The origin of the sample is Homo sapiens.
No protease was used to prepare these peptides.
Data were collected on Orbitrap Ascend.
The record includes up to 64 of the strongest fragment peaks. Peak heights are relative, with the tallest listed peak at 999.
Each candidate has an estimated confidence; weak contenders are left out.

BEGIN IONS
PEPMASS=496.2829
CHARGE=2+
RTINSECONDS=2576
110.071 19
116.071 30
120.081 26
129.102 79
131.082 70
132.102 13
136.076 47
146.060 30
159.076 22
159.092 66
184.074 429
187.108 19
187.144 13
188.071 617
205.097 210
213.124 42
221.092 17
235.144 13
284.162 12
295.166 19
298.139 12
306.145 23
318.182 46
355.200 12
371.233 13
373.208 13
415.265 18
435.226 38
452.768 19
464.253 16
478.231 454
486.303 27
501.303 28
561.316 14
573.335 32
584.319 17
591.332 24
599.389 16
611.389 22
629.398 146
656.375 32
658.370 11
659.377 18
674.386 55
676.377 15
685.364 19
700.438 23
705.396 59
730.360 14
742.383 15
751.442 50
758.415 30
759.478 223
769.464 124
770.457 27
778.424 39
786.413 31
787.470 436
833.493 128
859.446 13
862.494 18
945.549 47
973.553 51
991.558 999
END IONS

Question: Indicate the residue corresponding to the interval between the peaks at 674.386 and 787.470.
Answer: That is a gap of 113.084, so it matches leucine or isoleucine (L/I) (residue mass 113.084).

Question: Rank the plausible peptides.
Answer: SAKKASTLW (prob. 99%)

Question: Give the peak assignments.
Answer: 205.10: y(1) +W, 318.18: y(2) +L, 705.40: y(6), 833.49: y(7) +K, 452.77: y(8)++ +A, 159.08: b(2) +SA, 415.27: b(4) +KK, 486.30: b(5) +A, 573.34: b(6) +S, 674.39: b(7) +T, 787.47: b(8) +L, 235.14: b(5)-NH3++, 656.38: b(7)-H2O, 769.46: b(8)-H2O, 131.08: a(2), 759.48: a(8), 991.56: precursor, 373.21: int(ASTL), 159.09: imm. W
Likely also present: STRAPATTW/2 at m/z 495.75, with 306.15: y(2), 478.23: y(4), 584.32: b(6), 685.36: b(7), 786.41: b(8)